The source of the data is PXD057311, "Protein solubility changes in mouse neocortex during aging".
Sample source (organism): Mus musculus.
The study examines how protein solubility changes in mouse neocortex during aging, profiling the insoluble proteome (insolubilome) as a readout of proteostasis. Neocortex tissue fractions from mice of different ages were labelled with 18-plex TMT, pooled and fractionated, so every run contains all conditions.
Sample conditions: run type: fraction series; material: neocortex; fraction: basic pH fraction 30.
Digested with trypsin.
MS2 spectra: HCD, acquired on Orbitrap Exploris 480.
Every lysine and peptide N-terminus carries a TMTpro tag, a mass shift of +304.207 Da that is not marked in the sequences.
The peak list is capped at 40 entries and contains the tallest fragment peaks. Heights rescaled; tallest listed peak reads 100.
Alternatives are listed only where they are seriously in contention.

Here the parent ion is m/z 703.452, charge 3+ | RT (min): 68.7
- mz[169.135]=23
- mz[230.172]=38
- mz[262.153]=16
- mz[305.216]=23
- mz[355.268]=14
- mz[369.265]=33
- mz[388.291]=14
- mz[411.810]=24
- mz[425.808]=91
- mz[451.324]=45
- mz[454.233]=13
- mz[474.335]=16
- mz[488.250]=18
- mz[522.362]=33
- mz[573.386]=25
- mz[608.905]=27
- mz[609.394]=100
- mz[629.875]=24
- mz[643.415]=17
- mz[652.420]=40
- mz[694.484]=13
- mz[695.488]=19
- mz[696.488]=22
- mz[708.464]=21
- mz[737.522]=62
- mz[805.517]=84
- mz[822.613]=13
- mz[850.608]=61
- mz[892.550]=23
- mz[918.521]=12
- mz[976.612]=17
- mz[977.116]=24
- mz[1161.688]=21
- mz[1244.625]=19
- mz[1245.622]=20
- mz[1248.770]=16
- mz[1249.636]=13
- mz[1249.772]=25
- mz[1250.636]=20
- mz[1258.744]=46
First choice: KLPPTASPVSAK
Reliability: 0.99
Chemical formula: C78[13C]21H169N17[15N]6O25; Theoretical neutral mass: 2107.3187 Da; Matched intensity: 69%; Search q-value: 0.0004; Source protein: Protein deacetylase HDAC6 (Hdac6, Q9Z2V5); Residues: 853-864
Fragment ions:
y1	451.324
y2	522.362
y3	609.394
y4	708.464
y5	805.517
y6	892.550
y9	1161.688
y10	1258.744
y10²⁺	629.875
b1	737.522
b1²⁺	369.265
b2	850.608
b2²⁺	425.808
b3²⁺	474.335
b5²⁺	573.386
b6²⁺	608.905
b7²⁺	652.420
b7-H2O²⁺	643.415
a2	822.613
int(PPTAS)	454.233
intact tag	305.216